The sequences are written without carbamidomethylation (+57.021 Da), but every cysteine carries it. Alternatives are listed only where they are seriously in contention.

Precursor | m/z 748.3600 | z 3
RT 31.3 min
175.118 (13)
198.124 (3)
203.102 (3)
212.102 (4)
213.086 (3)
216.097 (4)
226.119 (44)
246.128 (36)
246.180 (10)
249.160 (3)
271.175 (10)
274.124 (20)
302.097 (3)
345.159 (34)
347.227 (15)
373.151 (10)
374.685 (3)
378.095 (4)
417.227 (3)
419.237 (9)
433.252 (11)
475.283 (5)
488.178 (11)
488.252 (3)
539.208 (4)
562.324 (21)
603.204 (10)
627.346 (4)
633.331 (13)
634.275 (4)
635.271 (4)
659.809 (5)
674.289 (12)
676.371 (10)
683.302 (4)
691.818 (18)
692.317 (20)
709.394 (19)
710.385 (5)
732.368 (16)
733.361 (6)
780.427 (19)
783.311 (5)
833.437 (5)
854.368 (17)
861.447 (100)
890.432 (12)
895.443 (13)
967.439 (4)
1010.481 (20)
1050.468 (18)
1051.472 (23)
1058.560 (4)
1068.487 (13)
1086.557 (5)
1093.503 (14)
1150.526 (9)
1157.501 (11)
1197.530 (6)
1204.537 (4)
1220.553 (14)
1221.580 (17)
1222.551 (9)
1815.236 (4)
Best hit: IYRAEDIPQM(ox)DDAFSQTVK
Certainty: confident, 99%
Other contenders: nothing close
Mods: oxidation on M10 | Mass error: +0.3 ppm | Backbone bonds with an ion: 13 of 18 | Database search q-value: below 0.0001 | Protein match: Myoferlin (Myof, Q69ZN7) | Taxon: Mus musculus | Order taken from the database: I1-R3, A4-E5, P8-Q9, V18-K19
Assignments: 246.180 -> y2 | 249.160 -> a2 | 302.097 -> int DDA | 347.227 -> y3 | 373.151 -> int PQM(ox) | 374.685 -> b6 2+ | 378.095 -> int M(ox)DD | 433.252 -> b3 | 475.283 -> y4 | 488.178 -> int PQM(ox)D | 562.324 -> y5 | 603.204 -> int PQM(ox)DD | 633.331 -> b5 | 634.275 -> y11-H2O 2+ | 683.302 -> y12-NH3 2+ | 691.818 -> y12 2+ | 692.317 -> y12 2+ isotope | 709.394 -> y6 | 780.427 -> y7 | 861.447 -> b7 | 895.443 -> y8 | 1010.481 -> y9 | 1058.560 -> a9 | 1086.557 -> b9 | 1157.501 -> y10 | 1221.580 -> y11-CH4SO

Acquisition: Organism: Mus musculus. Experimental condition: strain: GAN-KP gastric cancer cells; material: extracellular vesicles from conditioned medium. Peptides were generated by digestion with trypsin. The instrument used was Q Exactive.